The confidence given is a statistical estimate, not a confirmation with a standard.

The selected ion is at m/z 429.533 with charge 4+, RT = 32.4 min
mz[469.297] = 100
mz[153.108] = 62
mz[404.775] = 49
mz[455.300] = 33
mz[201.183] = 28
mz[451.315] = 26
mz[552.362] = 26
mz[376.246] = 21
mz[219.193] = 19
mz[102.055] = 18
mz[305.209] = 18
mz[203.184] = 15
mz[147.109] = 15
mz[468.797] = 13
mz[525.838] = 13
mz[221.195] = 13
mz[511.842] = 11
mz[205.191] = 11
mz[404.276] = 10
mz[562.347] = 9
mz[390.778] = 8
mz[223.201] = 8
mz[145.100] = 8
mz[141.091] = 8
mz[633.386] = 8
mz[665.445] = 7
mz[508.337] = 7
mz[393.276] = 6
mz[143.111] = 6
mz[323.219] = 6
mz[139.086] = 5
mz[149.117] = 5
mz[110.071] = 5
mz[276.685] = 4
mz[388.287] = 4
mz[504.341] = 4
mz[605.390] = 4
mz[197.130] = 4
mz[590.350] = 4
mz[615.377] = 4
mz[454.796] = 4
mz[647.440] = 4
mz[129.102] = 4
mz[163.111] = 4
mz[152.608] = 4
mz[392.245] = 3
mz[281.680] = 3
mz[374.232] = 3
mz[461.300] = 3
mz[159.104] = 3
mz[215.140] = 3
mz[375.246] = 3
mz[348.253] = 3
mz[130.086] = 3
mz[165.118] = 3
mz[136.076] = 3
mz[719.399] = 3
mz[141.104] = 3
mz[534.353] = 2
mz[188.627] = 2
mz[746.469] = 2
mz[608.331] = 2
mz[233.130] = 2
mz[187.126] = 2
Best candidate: (+304.21)-AK(+304.21)EILTK(+304.21)
Estimated confidence: strong
Explained intensity: 42%; Cleavages seen: 6 of 6; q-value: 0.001
Fragment matches: 102.055 = immonium E; 276.685 = y(2)(2+); 305.209 = intact tag; 348.253 = a(1); 376.246 = b(1); 404.775 = b(2)(2+); 451.315 = y(1); 469.297 = b(3)(2+); 525.838 = b(4)(2+); 534.353 = y(2)-H2O; 552.362 = y(2); 647.440 = y(3)-H2O; 665.445 = y(3)

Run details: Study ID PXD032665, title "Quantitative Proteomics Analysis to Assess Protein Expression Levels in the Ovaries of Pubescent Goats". The material is from Capra hircus. For digestion, trypsin was used. Recorded on Q Exactive HF.